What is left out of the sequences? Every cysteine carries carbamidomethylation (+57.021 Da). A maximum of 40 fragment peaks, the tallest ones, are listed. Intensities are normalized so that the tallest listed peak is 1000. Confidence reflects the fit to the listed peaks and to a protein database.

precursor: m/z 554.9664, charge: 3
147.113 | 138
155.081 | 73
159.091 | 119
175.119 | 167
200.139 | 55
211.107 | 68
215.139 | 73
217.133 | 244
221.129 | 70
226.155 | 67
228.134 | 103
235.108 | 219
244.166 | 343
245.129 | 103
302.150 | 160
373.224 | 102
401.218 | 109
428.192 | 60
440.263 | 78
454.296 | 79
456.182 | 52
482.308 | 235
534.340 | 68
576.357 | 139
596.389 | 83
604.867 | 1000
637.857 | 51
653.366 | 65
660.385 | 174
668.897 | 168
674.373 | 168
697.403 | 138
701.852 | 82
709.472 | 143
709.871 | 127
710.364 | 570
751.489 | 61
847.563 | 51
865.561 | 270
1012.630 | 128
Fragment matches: none
Possible peptides: no reliable match

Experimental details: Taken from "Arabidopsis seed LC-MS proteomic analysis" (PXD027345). The sample comes from Arabidopsis thaliana. Protein digestion was performed with trypsin. Instrument: Q Exactive HF, HCD.